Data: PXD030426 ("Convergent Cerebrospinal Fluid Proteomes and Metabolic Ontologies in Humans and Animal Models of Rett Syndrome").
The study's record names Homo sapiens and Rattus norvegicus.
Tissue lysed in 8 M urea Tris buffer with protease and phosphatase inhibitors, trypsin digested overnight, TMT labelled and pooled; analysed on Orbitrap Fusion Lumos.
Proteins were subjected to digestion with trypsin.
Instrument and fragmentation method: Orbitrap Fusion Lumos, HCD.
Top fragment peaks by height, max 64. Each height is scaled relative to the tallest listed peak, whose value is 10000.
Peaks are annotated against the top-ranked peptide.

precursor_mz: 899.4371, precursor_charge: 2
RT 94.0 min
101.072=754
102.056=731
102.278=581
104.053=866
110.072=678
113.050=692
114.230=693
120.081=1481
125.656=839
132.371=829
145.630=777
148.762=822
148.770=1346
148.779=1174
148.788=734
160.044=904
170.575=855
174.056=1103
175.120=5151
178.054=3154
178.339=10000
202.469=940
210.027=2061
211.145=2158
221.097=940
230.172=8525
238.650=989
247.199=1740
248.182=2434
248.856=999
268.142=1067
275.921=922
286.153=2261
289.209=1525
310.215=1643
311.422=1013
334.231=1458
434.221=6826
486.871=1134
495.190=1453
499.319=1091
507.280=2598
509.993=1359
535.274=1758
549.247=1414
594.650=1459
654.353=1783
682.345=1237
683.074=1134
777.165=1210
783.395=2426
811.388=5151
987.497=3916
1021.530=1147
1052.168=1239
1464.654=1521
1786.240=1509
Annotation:
175.120  y1+
434.221  y3+
549.247  y4+
987.497  y8+
535.274  b2+
682.345  b3+
811.388  b4+
1021.530  b6+
286.153  y2-NH3+
1464.654  y11-NH3+
289.209  a1+
507.280  a2+
654.353  a3+
783.395  a4+
310.215  int(PLV)
495.190  int(W[Dioxidation]FE)
101.072  Imm-Q
102.056  Imm-E
104.053  Imm-M
120.081  Imm-F
230.172  whole tag
Match: [TMT6plex]-SW[Dioxidation]FEPLVEDMQR 0.90
PTMs: a TMT 6/10/11-plex tag on the N-terminus and dioxidation on W2
Chemical formula: C77[13C]4H121N18[15N]O25S
Calculated monoisotopic mass: 1796.8606 Da
Precursor error: -0.5 ppm
Intensity explained: 51%
Backbone bonds with an ion: 7 of 11
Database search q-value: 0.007
From protein: Apolipoprotein E (APOE, P02649)
Location: 281-292
Protein's organism: Homo sapiens
Order not fixed by the main ion series: S1-W2, P5-L6, V7-E8, M10-Q11